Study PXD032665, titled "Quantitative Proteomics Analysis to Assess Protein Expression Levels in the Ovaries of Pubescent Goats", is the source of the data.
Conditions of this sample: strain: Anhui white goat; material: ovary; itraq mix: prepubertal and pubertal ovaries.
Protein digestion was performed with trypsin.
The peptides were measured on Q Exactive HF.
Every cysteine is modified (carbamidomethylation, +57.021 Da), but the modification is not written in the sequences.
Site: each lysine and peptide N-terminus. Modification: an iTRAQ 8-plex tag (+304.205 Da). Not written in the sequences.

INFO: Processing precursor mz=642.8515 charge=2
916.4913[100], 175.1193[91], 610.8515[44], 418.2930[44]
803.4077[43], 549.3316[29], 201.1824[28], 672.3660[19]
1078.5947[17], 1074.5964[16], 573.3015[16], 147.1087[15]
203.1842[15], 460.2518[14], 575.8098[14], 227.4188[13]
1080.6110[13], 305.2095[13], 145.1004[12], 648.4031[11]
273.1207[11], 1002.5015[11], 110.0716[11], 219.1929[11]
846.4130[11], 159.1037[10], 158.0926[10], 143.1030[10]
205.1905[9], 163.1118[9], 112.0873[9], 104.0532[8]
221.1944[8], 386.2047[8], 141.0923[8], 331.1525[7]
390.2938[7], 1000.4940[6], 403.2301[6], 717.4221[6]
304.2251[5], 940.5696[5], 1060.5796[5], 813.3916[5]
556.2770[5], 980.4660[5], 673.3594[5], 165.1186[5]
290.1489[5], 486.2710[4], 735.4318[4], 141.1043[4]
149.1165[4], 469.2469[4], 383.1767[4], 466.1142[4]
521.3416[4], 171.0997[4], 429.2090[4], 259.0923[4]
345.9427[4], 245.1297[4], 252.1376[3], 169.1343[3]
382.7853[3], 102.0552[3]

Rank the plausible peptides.
1. LMVSM[Oxidation]LDR - 99%

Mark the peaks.
104.05	Imm-M
112.09	Imm-R-NH3
158.09	y(1)-NH3
175.12	y(1)
273.12	y(2)-NH3
290.15	y(2)
305.21	cleaved tag
386.20	y(3)-NH3
403.23	y(3)
418.29	b(1)
521.34	a(2)
549.33	b(2)
610.85	precursor-CH4SO^2+
648.40	b(3)
672.37	y(6)-CH4SO
717.42	b(4)-H2O
735.43	b(4)
803.41	y(7)-CH4SO